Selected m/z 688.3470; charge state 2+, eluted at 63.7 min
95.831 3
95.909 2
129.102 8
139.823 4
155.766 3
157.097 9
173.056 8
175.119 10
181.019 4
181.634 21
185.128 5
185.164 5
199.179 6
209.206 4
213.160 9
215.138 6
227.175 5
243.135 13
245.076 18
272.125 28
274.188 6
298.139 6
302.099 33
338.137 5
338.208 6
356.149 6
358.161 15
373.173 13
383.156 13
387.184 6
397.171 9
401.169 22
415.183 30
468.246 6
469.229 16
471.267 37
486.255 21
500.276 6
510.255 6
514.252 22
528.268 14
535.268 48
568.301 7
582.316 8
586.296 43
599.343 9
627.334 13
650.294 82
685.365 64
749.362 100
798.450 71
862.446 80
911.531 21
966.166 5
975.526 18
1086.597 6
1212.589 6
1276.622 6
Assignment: VGDELLVDGGM[Oxidation]VR [99%]
Precursor mass error: -1.4 ppm
Intensity explained: 85%
Cleavages seen: 10 of 12
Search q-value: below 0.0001
Residues the ladder does not order: G9-M11
Ions assigned: a2 (129.102) | b2 (157.097) | internal-GD (173.056) | y1 (175.119) | internal-LV-28 (185.164) | internal-LL-28 (199.179) | internal-LV (213.160) | internal-EL-28 (215.138) | internal-LL (227.175) | internal-EL (243.135) | internal-DE (245.076) | b3 (272.125) | y2 (274.188) | internal-GDE (302.099) | internal-DEL (358.161) | a4 (373.173) | b4-18 (383.156) | b4 (401.169) | internal-GDEL (415.183) | y5-64 (471.267) | a5 (486.255) | b5 (514.252) | y5 (535.268) | y6-64 (586.296) | a6 (599.343) | b6 (627.334) | y6 (650.294) | y7-64 (685.365) | y7 (749.362) | y8-64 (798.450) | y8 (862.446) | y9-64 (911.531) | y9 (975.526) | y12 (1276.622)

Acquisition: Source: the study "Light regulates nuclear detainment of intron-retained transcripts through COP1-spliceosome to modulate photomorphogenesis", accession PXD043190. The sample was obtained from Arabidopsis thaliana. Experimental condition: genotype: DCS2 overexpression (YFP tag); treatment: immunoprecipitation bait DCS2 (YFP tag). Proteolysis was carried out with trypsin. Fragmentation: HCD; instrument: Orbitrap Fusion.